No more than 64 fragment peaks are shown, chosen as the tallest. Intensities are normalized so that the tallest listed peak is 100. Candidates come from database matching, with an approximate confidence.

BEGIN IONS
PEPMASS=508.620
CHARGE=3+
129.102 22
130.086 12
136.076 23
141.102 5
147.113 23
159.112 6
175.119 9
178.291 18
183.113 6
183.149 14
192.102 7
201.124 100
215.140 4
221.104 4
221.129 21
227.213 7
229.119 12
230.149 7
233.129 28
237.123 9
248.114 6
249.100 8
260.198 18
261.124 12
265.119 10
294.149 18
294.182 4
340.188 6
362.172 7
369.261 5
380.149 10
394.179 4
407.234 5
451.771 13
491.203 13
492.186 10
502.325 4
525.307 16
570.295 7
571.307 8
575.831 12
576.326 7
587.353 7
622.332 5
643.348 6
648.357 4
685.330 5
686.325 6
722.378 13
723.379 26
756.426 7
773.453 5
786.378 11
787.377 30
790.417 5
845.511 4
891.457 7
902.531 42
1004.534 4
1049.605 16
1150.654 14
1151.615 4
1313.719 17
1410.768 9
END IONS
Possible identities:
1. LPYTFGGGTKLEIK	0.80
2. IPYTFGGGTKLEIK	0.15
I/L variants: identical fragment masses.
Precursor neutral mass: 1522.838 Da
Fragment matches for the first candidate:
  147.113 y1
  260.198 y2
  502.325 y4
  845.511 y8
  902.531 y9
  451.771 y9 2+
  1049.605 y10
  525.307 y10 2+
  1150.654 y11
  575.831 y11 2+
  1313.719 y12
  1410.768 y13
  622.332 b5
  129.102 y1-H2O
  130.086 y1-NH3
  648.357 y12-H2O 2+
  1004.534 b10-H2O
  183.149 a2
  362.172 int. PYT
  136.076 Y immonium

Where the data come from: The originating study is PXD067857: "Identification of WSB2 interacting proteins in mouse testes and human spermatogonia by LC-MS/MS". The study covers Homo sapiens and Mus musculus. Digestion of the proteins employed trypsin. The instrument used was Orbitrap Fusion Lumos. Peaks come from MaxQuant's processed lists, in which most multiply charged fragments are given as 1+.